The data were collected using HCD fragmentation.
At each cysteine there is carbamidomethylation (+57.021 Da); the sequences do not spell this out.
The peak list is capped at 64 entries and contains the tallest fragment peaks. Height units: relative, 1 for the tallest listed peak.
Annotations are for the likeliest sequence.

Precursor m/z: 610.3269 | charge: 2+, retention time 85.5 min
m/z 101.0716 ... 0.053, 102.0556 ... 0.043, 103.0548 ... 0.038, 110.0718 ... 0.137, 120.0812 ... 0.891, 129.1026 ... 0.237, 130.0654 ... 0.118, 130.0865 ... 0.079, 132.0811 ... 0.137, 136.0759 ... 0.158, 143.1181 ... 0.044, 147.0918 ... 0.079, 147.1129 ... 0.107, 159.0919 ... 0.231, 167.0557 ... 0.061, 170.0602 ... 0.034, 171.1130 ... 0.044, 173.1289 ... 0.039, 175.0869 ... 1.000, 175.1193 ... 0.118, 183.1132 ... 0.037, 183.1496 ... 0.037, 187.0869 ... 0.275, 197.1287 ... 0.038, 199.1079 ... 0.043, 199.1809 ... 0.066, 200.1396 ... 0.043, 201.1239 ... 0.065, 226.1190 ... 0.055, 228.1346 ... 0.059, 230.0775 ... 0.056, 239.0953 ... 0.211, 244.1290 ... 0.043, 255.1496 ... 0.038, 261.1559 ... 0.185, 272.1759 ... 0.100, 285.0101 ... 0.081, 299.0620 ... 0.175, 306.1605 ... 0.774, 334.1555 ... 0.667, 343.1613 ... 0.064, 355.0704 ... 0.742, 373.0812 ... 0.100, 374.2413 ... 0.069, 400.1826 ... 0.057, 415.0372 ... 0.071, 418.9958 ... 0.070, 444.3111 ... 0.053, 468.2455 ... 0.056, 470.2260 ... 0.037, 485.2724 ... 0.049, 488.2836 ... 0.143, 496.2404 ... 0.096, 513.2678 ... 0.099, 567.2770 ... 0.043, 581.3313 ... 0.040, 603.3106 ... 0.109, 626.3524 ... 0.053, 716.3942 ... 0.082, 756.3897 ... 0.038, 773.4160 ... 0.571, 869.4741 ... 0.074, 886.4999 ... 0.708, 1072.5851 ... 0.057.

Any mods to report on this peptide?
No.

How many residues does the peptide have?
10 residues long.

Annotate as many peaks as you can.
120.0812,imm. F
129.1026,y1-H2O
130.0865,y1-NH3
143.1181,LG-CO internal
147.1129,y1
159.0919,imm. W
171.1130,LG internal
200.1396,NL-CO internal
228.1346,NL internal
230.0775,DN internal
244.1290,y2-NH3
261.1559,y2
306.1605,a2
334.1555,b2
343.1613,LDN internal
374.2413,y3
400.1826,GLDN internal
488.2836,y4
603.3106,y5
716.3942,y6
756.3897,y7-NH3
773.4160,y7
869.4741,y8-NH3
886.4999,y8
1072.5851,y9

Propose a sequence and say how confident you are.
FWLGLDNLNK
Estimated probability: 0.99

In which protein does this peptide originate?
Tenascin (TNC, P24821), residues 2054 to 2063.

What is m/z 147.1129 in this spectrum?
Identity of m/z 147.1129: y1 - the last residue (K), charge 1+.